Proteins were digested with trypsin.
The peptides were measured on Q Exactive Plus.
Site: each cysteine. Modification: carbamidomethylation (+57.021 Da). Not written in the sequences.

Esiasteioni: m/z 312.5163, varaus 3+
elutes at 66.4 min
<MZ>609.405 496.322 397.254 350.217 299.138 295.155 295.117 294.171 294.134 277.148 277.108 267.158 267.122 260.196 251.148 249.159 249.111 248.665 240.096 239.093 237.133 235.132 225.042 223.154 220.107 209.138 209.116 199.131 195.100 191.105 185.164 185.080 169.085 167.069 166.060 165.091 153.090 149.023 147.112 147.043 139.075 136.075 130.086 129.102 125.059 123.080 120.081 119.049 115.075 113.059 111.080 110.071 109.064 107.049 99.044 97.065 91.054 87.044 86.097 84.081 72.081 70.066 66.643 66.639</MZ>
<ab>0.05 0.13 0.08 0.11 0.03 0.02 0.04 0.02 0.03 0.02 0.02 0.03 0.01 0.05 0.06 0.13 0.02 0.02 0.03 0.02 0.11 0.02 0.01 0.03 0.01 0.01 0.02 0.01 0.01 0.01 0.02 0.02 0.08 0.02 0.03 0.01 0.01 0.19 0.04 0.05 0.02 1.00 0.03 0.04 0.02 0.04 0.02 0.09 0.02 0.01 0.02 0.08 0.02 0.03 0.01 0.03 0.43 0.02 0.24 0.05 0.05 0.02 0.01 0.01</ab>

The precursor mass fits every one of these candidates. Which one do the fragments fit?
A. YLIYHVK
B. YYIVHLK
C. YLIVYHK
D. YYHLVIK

Answer: B, YYIVHLK. Matched fragment ions of the b and y series: 1 for A, 7 for B, 1 for C and 3 for D.

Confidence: 99%
Fragment matches: 72.081 [imm(V)], 84.081 [imm(K-NH3)], 86.097 [imm(L/I)], 110.071 [imm(H)], 129.102 [y1-H2O+], 130.086 [y1-NH3+], 136.075 [imm(Y)], 147.112 [y1+], 199.131 [y3++], 209.138 [int(VH-CO)], 223.154 [int(HL-CO)], 237.133 [int(VH)], 248.665 [y4++], 251.148 [int(HL)], 260.196 [y2+], 299.138 [a2+], 350.217 [int(IVH)], 397.254 [y3+], 496.322 [y4+], 609.405 [y5+]